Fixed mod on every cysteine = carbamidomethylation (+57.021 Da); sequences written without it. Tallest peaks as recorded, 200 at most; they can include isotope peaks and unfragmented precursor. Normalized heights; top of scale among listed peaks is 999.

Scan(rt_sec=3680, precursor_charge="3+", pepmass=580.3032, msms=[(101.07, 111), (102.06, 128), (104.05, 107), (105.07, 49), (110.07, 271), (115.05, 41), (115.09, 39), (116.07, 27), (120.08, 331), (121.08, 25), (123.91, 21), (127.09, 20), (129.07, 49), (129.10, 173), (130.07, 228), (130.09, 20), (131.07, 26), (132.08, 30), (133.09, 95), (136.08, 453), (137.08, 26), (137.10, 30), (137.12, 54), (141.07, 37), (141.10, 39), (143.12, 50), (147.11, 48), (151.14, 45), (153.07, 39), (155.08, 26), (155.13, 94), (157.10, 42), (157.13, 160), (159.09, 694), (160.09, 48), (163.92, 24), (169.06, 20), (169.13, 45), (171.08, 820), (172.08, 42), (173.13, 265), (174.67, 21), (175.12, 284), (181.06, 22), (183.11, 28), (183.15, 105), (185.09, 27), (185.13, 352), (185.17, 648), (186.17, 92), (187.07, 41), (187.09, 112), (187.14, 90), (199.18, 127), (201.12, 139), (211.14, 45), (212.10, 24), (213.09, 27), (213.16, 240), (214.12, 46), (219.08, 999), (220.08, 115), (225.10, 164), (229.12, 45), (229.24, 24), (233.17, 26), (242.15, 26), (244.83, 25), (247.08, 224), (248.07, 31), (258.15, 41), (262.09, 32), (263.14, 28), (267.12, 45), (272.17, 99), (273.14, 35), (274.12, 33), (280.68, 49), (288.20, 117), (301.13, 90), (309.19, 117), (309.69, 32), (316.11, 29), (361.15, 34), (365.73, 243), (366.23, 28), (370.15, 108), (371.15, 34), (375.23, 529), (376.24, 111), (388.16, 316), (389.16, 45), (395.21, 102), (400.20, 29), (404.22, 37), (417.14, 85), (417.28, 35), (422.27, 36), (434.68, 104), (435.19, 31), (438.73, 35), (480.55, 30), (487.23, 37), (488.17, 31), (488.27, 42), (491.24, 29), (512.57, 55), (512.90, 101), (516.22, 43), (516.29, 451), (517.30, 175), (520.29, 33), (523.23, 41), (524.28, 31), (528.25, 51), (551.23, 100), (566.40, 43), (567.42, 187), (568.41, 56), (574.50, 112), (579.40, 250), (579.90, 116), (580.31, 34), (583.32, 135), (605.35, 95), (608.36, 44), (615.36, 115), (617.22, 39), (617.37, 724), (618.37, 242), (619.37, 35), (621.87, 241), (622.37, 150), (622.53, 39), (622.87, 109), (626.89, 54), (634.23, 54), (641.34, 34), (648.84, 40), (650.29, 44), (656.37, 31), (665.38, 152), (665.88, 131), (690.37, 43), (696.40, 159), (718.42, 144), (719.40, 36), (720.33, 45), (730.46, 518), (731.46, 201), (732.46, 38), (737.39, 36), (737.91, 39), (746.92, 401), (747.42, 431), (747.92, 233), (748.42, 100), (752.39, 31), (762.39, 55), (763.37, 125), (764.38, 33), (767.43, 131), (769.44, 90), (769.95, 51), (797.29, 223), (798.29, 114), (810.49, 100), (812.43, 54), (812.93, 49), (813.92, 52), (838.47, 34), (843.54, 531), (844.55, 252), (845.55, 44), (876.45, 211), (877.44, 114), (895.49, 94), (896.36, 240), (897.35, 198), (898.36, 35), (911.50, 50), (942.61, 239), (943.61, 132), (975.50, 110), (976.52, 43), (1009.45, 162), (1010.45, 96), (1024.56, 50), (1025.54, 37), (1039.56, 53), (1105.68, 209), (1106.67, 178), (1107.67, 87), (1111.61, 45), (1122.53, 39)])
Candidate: DMYSHYVLLKSIRN (high)
Modifications: none
Molecular formula: C78H123N21O22S
Calculated mass: 1737.8872 Da
Precursor mass error: +0.3 ppm
Source protein: Mid1-interacting protein 1 (MID1IP1, Q9NPA3)
Location: 86-99
Measured neutral mass: 1737.888 Da
Matched peaks:
104.05  immonium M
110.07  immonium H
115.05  y1-H2O
136.08  immonium Y
137.08  immonium Y isotope
219.08  a2
220.08  a2 isotope
247.08  b2
309.19  y5++
309.69  y5++ isotope
365.73  y6++
366.23  y6++ isotope
370.15  YSH-H2O internal
371.15  YSH-H2O internal isotope
388.16  YSH internal
389.16  YSH internal isotope
400.20  HYV internal
422.27  y7++
487.23  SHYV internal
551.23  YSHY internal
617.37  y5
618.37  y5 isotope
619.37  y5 2nd isotope
621.87  y10++
622.37  y10++ isotope
622.87  y10++ 2nd isotope
634.23  b5
656.37  y11-H2O++
665.38  y11++
665.88  y11++ isotope
730.46  y6
731.46  y6 isotope
732.46  y6 2nd isotope
737.91  y12-H2O++
746.92  y12++
747.42  y12++ isotope
747.92  y12++ 2nd isotope
797.29  b6
798.29  b6 isotope
812.43  y13++
812.93  y13++ isotope
843.54  y7
844.55  y7 isotope
845.55  y7 2nd isotope
896.36  b7
897.35  b7 isotope
898.36  b7 2nd isotope
942.61  y8
943.61  y8 isotope
1009.45  b8
1010.45  b8 isotope
1105.68  y9
1106.67  y9 isotope
1107.67  y9 2nd isotope
1122.53  b9

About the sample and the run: Sample source (organism): Homo sapiens. Conditions of this sample: strain: Jurkat; extract: K-GG peptide immunoprecipitation; method: SILAC triple labelling (light/medium/heavy), basic reversed-phase fractionation; fraction: basic reversed-phase fraction 3. Fragment ions were generated by HCD.